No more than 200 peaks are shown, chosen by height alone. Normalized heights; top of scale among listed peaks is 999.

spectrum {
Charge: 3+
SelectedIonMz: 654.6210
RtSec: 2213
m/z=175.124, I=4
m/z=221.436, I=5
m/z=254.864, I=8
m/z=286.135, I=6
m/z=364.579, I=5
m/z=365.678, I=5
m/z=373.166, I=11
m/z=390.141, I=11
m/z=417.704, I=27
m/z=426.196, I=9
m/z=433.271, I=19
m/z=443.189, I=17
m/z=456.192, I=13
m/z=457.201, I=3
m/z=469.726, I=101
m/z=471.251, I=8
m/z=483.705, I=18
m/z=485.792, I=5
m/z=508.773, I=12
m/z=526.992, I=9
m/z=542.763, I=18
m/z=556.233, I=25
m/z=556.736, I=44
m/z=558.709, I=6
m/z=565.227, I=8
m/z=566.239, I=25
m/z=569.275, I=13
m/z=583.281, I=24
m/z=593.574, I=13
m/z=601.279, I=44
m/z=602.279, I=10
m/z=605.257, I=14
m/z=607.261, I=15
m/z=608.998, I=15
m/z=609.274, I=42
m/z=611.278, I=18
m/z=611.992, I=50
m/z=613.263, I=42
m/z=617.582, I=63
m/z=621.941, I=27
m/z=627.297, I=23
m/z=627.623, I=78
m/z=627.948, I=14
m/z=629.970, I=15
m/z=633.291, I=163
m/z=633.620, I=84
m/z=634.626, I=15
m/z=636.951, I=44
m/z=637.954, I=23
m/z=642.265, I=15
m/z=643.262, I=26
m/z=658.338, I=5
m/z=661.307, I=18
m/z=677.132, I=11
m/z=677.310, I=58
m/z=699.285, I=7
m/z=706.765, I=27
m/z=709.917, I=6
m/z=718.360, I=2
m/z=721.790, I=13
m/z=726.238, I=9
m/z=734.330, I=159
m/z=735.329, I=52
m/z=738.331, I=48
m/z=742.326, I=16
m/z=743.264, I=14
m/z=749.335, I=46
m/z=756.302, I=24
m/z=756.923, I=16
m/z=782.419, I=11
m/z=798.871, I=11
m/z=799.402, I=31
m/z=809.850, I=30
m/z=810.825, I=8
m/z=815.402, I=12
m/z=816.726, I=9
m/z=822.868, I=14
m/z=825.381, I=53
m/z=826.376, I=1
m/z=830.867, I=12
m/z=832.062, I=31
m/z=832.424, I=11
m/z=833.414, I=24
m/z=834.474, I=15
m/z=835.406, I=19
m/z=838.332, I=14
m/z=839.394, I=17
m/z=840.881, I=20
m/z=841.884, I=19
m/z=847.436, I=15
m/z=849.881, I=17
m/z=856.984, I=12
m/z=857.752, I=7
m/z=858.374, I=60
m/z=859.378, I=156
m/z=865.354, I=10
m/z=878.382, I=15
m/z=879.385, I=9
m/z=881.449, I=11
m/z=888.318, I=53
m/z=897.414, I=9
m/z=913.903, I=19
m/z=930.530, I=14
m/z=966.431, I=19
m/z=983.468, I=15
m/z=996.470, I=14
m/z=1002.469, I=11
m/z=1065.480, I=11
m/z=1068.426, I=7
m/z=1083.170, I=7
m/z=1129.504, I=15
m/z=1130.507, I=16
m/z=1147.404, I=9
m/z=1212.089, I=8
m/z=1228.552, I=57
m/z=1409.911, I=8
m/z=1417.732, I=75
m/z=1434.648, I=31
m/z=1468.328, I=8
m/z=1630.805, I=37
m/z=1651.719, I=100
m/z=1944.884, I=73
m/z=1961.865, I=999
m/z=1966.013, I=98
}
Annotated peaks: y6 at 677.310 | y7 +G at 734.330 | y8 +V at 833.414 | y9 +Y at 996.470 | y16^2+ at 858.374 | b9^2+ at 483.705 | b10^2+ +Y at 565.227 | b11 +V at 1228.552 | y8-H2O at 815.402 | y10-H2O at 1065.480 | y16-NH3^2+ at 849.881 | b10-H2O^2+ at 556.233 | b14-H2O^2+ at 756.302 | p-CH4SO^3+ at 633.291 | p at 1961.865 | p-CH4SO^3+ isotope at 633.620 | y7 isotope at 735.329
Likeliest peptide: M[Oxidation]VGM[Oxidation]GQKDSYVGDEAQSK (strong)
Mods: oxidation on M1 and oxidation on M4 | Backbone bonds with an ion: 5 of 17 | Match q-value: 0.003 | Order taken from the database: M1-V2, G3-S9, D13-K18

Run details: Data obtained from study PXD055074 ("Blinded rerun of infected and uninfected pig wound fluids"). Organism(s): Sus scrofa domesticus. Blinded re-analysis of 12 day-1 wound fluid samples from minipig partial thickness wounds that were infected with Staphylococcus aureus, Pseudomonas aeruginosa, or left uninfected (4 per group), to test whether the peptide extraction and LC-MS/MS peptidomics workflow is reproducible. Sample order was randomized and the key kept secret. Experimental condition: material: wound fluid from dressing; time: 24 hours post infection (day 1); extract: endogenous peptides (30 kDa filtrate). Digestion enzyme: trypsin. Instrument used: timsTOF HT.